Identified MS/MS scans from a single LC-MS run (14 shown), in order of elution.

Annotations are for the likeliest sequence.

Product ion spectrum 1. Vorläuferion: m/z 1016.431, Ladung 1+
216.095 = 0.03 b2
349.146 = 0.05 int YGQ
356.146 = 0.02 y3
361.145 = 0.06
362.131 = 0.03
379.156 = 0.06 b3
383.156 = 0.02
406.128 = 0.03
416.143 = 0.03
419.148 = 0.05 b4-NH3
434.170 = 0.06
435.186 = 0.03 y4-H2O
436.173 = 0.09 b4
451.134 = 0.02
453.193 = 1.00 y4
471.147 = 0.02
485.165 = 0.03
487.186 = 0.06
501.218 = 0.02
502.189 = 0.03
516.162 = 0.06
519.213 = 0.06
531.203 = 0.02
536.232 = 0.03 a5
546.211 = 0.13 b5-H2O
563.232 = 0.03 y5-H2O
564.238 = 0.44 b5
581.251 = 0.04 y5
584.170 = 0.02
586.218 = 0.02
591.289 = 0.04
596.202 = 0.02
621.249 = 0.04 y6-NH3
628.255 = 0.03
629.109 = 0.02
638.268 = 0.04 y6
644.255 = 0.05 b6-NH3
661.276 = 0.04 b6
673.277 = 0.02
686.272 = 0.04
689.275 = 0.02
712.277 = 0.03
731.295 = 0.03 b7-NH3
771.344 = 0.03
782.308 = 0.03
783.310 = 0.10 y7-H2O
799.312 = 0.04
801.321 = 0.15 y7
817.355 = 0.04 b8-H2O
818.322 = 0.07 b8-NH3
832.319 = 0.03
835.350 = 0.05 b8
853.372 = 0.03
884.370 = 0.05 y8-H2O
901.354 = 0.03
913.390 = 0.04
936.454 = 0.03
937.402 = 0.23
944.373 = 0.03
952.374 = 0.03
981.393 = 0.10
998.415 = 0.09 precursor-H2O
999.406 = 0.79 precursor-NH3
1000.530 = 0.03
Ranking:
1. NTYGQPSSY (99%)

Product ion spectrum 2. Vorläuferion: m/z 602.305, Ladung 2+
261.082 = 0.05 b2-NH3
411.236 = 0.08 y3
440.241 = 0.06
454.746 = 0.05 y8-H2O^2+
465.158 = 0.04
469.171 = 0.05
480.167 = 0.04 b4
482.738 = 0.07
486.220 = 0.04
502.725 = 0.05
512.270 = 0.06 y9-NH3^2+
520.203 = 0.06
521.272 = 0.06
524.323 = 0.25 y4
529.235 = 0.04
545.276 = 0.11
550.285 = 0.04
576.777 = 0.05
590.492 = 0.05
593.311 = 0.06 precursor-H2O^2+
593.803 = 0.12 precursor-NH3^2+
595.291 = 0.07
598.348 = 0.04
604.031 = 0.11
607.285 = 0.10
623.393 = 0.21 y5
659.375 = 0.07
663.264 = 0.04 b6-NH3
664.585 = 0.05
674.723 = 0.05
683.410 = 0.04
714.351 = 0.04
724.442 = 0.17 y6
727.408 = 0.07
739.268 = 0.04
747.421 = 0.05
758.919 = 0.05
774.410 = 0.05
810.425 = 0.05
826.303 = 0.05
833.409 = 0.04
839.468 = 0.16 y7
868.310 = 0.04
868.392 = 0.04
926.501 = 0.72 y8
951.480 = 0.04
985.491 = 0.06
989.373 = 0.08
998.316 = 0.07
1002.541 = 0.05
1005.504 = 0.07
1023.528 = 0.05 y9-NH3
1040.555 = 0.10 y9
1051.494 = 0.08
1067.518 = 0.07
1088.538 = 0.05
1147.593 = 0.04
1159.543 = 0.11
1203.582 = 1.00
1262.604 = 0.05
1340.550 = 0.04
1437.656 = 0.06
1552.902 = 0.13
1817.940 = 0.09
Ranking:
1. YNSDTVLVHR (99%)

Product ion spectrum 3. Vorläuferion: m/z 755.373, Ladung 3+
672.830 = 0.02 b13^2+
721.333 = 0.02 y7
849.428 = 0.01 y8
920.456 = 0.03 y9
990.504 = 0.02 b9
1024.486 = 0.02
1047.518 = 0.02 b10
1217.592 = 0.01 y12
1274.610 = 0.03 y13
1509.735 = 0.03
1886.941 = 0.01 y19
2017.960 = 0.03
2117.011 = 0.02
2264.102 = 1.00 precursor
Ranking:
1. TFESRAQLGGPEAAKSDETAAK (90%)

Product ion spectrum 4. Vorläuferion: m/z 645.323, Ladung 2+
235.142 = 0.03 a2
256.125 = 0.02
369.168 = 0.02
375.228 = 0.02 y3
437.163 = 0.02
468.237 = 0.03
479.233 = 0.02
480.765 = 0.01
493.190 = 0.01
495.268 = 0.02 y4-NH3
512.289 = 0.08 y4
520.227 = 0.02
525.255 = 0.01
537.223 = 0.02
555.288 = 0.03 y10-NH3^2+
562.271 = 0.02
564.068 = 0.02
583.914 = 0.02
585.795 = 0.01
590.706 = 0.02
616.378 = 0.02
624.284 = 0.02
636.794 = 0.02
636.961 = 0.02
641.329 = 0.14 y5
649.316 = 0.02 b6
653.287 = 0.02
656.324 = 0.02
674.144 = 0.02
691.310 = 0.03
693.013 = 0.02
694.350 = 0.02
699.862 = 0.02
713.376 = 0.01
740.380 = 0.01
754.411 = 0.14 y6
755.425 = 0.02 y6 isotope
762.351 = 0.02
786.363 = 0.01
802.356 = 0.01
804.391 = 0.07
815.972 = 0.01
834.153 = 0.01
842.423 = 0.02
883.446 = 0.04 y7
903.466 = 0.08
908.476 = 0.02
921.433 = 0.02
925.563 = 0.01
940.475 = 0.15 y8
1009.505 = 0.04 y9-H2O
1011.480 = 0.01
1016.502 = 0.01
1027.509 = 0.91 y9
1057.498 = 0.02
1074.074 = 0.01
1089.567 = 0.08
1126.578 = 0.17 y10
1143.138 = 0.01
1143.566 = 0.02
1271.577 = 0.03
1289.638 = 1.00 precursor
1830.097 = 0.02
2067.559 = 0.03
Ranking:
1. YVSGELEHVTR (99%)

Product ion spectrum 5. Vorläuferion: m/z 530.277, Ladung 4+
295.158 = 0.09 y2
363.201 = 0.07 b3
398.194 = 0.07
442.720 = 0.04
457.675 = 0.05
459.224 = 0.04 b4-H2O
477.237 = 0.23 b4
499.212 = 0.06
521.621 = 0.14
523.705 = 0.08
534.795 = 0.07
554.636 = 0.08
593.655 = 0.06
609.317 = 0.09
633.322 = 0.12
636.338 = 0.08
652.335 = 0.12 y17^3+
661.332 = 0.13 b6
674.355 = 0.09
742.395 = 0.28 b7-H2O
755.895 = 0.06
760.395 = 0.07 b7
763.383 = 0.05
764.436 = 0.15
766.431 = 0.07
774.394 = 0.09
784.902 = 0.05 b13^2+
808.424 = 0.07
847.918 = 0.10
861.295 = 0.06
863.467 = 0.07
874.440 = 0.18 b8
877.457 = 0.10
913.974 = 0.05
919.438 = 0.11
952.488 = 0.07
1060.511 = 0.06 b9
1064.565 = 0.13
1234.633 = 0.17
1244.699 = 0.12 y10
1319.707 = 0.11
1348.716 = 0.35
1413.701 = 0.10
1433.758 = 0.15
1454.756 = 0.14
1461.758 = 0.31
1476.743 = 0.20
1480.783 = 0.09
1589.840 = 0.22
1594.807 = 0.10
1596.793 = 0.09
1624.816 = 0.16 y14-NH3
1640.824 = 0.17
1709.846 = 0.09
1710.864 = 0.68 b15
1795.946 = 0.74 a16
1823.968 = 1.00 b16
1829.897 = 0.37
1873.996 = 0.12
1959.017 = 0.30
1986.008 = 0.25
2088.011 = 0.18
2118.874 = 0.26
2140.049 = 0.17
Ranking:
1. YAKNPSVNWKHKDAAIYL (99%)

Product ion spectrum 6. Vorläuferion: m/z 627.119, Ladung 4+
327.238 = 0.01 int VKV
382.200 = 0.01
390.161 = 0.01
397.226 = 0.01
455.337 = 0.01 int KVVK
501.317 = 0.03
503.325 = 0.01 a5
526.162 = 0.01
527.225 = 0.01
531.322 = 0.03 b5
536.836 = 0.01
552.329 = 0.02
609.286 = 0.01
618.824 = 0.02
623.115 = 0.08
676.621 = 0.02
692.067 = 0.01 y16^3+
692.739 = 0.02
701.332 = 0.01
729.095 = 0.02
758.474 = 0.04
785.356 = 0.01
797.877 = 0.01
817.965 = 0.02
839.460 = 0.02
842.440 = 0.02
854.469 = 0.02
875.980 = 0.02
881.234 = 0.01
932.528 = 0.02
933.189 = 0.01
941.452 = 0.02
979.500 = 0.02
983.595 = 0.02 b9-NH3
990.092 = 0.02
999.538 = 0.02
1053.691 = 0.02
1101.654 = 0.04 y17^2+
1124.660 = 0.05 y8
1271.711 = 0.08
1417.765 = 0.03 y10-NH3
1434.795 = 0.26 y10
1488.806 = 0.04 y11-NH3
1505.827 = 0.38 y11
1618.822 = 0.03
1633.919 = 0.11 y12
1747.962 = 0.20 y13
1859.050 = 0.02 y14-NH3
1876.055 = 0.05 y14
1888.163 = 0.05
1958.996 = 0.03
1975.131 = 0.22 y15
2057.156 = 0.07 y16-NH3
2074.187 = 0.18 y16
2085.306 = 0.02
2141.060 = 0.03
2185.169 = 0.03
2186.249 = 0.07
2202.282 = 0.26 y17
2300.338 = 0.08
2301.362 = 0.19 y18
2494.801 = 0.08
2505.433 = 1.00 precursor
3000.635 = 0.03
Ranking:
1. GFVKVVKNKAYFKRYQVKFR (99%)

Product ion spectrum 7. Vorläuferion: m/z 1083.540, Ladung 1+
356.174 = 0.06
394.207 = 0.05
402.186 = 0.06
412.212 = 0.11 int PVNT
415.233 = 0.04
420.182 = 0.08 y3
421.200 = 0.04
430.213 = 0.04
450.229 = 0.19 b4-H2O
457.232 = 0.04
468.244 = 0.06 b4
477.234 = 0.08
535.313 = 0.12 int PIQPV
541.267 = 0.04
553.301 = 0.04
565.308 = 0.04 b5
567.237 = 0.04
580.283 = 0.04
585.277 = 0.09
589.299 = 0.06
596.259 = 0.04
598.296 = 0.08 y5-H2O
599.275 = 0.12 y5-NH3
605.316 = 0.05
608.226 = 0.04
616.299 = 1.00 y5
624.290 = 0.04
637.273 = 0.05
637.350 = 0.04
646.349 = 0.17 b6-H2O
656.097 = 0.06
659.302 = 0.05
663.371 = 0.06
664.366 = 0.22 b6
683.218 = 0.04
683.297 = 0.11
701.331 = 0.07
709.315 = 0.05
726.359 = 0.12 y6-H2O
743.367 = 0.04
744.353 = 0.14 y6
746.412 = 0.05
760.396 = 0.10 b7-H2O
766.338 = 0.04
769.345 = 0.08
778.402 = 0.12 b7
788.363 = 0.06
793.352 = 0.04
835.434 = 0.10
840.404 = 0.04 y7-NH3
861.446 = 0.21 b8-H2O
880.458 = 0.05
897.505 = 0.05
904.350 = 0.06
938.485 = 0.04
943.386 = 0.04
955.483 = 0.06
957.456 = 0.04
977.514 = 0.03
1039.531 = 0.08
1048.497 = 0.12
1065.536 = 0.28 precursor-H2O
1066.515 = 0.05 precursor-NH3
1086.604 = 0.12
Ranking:
1. EPIQPVNTW (99%)

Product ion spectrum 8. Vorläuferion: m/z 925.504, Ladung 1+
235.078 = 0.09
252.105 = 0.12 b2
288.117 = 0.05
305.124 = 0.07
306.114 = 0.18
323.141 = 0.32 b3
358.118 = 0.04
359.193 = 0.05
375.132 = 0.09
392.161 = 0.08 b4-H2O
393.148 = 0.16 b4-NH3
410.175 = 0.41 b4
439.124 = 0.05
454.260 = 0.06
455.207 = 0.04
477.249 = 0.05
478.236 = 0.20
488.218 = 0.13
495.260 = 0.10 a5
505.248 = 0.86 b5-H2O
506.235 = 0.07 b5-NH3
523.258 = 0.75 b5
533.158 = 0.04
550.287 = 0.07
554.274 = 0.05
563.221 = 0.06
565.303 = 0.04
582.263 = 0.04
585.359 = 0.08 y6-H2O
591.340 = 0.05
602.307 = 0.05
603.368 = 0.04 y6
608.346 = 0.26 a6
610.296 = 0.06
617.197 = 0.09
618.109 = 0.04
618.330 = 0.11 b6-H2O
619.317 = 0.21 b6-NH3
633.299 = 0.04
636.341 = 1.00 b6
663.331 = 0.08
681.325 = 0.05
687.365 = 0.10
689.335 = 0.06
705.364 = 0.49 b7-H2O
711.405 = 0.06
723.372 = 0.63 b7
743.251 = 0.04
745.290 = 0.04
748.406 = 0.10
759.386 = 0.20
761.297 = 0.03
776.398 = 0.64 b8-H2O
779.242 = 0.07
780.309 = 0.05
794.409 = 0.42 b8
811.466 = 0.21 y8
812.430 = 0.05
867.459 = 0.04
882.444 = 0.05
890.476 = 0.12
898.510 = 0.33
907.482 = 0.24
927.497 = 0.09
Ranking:
1. NHASLISAL (99%)

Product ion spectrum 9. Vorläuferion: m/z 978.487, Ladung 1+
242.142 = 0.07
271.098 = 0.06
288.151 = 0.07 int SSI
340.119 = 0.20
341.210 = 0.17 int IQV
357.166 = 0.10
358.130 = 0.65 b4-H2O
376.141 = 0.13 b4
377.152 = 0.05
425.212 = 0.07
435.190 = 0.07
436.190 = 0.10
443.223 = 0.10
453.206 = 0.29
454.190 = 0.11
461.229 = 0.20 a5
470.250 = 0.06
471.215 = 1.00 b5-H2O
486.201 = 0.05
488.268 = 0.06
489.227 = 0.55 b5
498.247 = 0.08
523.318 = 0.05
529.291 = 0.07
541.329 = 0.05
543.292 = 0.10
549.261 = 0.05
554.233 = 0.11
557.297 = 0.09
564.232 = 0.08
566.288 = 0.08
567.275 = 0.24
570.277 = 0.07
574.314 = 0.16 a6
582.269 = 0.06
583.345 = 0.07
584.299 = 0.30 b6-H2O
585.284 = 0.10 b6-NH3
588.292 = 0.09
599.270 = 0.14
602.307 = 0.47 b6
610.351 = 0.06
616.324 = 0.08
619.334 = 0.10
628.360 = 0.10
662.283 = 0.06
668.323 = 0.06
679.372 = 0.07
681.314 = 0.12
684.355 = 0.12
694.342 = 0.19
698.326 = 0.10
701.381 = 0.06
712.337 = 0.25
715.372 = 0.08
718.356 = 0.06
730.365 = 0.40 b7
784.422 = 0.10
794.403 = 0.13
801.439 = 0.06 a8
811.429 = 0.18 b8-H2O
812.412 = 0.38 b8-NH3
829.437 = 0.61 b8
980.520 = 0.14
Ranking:
1. NSSSIIQVM (99%)

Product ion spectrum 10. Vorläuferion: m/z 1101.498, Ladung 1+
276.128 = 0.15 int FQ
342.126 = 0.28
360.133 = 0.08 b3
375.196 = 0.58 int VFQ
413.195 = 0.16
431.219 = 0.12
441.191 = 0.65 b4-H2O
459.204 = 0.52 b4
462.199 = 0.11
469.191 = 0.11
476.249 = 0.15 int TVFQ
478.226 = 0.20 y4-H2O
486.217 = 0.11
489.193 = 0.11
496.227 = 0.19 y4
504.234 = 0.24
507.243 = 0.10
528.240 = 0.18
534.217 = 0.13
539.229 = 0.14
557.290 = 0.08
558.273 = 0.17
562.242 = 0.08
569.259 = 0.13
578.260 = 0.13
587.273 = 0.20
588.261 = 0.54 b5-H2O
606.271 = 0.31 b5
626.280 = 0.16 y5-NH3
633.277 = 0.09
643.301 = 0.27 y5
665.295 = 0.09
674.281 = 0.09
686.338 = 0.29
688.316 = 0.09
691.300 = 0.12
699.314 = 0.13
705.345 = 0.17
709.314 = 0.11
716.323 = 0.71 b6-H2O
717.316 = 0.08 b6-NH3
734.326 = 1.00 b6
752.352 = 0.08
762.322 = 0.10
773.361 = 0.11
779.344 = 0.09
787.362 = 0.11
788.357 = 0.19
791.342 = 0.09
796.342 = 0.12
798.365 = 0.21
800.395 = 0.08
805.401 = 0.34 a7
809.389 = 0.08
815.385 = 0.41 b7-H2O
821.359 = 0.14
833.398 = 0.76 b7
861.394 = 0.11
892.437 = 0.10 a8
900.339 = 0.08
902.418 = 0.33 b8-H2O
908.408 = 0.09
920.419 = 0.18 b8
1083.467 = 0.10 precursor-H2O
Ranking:
1. EETVFQVSY (99%)

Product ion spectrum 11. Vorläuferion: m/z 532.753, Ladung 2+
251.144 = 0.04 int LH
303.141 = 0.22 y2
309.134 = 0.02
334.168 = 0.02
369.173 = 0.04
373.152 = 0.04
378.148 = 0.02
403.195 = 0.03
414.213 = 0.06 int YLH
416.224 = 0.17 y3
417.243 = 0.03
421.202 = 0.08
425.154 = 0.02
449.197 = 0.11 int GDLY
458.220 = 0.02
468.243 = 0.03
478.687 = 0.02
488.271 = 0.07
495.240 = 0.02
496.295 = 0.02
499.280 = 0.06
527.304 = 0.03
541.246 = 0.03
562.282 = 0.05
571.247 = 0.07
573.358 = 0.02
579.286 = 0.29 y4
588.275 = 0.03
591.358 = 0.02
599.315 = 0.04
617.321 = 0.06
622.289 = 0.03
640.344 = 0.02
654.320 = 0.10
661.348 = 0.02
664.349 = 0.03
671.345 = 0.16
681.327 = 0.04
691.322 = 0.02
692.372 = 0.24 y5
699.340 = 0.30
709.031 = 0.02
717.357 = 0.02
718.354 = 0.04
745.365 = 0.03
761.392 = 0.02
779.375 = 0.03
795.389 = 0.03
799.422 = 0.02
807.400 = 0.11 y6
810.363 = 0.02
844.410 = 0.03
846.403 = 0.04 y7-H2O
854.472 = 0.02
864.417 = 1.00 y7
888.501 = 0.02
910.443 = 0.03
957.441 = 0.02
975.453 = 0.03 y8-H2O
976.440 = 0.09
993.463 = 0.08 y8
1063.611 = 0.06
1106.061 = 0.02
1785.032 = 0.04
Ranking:
1. AEGDLYLHF (99%)

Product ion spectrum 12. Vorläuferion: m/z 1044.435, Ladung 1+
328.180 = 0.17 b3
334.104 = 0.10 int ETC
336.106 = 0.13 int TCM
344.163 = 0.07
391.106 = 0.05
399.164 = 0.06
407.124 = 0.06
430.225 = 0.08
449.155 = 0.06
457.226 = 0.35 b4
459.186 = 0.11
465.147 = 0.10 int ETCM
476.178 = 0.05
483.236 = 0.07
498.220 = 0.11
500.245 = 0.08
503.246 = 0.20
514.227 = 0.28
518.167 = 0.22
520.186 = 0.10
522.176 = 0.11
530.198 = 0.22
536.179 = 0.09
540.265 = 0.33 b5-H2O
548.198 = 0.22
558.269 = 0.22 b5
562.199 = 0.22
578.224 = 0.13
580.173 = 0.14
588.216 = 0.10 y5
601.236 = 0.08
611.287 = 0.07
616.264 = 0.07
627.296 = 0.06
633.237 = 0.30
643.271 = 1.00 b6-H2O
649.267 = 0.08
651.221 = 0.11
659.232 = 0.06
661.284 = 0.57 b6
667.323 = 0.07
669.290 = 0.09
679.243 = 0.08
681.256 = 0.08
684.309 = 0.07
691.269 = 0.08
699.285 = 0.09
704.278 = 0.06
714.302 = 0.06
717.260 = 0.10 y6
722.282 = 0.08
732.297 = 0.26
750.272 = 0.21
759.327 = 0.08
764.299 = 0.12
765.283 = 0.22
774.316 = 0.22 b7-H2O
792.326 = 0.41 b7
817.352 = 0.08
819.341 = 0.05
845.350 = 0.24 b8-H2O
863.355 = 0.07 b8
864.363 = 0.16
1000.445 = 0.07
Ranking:
1. DVIETCMAY (99%)

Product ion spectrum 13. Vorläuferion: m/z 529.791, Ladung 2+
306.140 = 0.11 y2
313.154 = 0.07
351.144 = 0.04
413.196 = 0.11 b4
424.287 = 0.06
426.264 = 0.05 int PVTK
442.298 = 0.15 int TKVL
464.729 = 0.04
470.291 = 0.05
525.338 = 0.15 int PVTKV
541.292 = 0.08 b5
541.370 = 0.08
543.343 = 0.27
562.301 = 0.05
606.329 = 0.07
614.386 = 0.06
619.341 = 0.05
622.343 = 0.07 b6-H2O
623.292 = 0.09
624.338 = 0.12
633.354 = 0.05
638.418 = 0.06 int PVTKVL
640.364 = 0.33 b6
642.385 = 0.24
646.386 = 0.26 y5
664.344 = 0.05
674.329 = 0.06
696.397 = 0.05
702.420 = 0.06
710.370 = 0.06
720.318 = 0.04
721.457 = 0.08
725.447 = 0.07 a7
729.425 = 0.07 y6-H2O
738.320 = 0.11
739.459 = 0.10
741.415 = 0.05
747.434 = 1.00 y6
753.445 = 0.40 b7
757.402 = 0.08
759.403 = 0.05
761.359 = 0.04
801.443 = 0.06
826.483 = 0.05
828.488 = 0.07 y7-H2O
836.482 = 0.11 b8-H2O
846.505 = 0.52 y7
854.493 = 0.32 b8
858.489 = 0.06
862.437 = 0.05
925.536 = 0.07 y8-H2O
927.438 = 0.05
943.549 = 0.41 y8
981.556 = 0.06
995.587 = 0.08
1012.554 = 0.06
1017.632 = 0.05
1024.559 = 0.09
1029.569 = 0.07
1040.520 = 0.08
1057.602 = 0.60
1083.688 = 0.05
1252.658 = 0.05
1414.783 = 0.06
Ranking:
1. DPVTKVLTW (99%)

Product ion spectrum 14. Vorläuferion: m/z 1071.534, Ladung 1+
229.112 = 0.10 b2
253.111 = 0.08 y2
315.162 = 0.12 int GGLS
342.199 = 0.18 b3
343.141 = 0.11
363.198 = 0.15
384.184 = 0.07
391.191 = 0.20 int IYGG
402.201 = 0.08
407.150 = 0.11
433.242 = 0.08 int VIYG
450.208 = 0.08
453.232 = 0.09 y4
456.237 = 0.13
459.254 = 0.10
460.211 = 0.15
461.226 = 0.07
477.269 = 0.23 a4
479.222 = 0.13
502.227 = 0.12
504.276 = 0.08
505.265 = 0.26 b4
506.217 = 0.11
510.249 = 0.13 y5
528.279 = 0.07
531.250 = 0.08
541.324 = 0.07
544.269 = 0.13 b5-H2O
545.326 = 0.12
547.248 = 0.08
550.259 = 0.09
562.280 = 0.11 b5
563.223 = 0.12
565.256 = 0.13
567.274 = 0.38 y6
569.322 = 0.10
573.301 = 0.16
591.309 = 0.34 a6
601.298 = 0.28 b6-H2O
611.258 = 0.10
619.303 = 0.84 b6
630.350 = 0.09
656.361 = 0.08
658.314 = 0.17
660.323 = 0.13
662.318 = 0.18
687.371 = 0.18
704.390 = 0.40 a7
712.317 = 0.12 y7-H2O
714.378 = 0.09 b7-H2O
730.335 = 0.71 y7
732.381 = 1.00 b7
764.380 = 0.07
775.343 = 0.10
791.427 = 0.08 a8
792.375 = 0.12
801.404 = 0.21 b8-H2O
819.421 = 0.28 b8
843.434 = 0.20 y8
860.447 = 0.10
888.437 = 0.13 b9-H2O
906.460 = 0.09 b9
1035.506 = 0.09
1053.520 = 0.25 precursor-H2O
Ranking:
1. EVIYGGLSSF (99%)

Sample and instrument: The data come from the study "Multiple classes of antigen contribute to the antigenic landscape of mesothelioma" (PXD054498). This sample is of Homo sapiens origin. Sample conditions: material: pleural effusion cells; clinical group: epithelioid malignant pleural mesothelioma; extract: HLA class I peptides (W6/32 immunoprecipitation). Take into account that no protease digestion was applied to these peptides. Data acquired on Bruker Daltonics timsTOF series.